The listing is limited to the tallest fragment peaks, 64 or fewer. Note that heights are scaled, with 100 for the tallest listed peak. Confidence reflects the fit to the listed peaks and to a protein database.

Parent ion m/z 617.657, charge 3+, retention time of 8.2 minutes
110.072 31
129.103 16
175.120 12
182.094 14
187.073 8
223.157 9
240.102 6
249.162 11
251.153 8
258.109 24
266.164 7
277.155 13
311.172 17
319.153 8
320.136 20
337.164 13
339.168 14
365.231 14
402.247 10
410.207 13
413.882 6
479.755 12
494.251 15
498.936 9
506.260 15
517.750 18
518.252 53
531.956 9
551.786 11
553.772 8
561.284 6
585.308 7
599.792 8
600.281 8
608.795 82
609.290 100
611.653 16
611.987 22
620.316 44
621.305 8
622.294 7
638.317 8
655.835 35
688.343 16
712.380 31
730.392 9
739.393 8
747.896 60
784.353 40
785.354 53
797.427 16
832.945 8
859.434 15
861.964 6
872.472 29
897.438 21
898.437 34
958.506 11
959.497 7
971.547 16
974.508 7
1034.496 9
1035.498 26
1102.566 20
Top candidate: EGAVAIAHGATGKGNDQVR, probability 0.99
Modifications: none
Calculated monoisotopic mass: 1849.9395 Da
Cleavages seen: 11 of 18
Protein match: Argininosuccinate synthase (argG, A0A8S0VW08)
Taxon: Acididesulfobacillus acetoxydans
Assigned peaks: y1+ (175.120) | y3+ (402.247) | y6+ (688.343) | y9+ (974.508) | y11+ (1102.566) | y11++ (551.786) | y12++ (620.316) | y13++ (655.835) | y14++ (712.380) | y15++ (747.896) | y16++ (797.427) | y16+++ (531.956) | y17++ (832.945) | b2+ (187.073) | b3+ (258.109) | b3-H2O+ (240.102) | b4-H2O+ (339.168) | b5-H2O+ (410.207) | precursor-H2O+++ (611.653) | precursor-NH3+++ (611.987) | immonium H (110.072)
Probable co-eluting peptide: QAHIYDETTR (2+), giving b3+ (337.164) | y4+ (506.260) | y6+ (784.353) | y7+ (897.438) | y8+ (1034.496)

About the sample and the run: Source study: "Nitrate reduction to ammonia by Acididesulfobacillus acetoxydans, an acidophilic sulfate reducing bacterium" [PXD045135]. Origin (species): Acididesulfobacillus acetoxydans. Sample conditions: strain: DSM 29876; material: cells; medium: anoxic basal medium with glycerol and yeast extract; time: mid-exponential phase; treatment: nitrate as electron acceptor (20 mM nitrate). The protein sample was treated with trypsin for digestion. The fragmentation method was HCD, and the measurements were made on Orbitrap Exploris 480.